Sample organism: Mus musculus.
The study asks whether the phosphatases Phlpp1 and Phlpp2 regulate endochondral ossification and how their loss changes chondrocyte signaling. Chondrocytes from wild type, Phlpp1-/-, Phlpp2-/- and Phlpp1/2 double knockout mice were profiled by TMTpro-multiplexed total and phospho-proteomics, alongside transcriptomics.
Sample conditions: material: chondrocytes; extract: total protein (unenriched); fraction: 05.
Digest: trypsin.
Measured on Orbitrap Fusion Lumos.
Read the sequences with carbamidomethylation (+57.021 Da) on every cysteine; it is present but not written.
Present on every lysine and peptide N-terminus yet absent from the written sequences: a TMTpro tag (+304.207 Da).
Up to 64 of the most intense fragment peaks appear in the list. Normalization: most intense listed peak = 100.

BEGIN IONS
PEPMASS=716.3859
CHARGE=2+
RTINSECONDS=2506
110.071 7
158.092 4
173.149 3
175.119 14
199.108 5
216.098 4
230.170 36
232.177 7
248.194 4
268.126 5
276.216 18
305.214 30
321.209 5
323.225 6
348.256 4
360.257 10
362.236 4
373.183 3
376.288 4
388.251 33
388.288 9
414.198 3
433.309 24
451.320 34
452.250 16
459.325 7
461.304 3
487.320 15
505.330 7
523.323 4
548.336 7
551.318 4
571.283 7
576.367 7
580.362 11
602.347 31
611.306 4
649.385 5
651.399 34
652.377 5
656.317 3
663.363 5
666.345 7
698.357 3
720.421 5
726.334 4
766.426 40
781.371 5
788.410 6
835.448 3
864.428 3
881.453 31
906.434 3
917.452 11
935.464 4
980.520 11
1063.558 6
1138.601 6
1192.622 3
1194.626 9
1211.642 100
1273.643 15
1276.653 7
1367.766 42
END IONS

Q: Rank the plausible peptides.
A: {"M[+15.9949]VN[+0.9840]DAEK": "firm"}

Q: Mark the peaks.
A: 305.21: intact tag, 433.31: y(1)-18, 451.32: y(1), 452.25: b(1), 487.32: b(2)-64, 523.32: a(2), 551.32: b(2), 580.36: y(2), 602.35: b(3)-64, 651.40: y(3), 666.35: b(3), 766.43: y(4), 781.37: b(4), 788.41: b(5)-64, 864.43: y(5)-17, 881.45: y(5), 917.45: b(6)-64, 980.52: y(6)

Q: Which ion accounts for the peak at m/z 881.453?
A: m/z 881.453 represents y(5), namely the last 5 residues (NDAEK), charge 1+.

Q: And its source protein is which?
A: Endoplasmic reticulum chaperone BiP (Hspa5, P20029), residues 542 to 548.

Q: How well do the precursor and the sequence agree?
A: m/z (calc) = 716.3859; error = 0.0 ppm.

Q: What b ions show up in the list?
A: b1, b2, b3 and b4.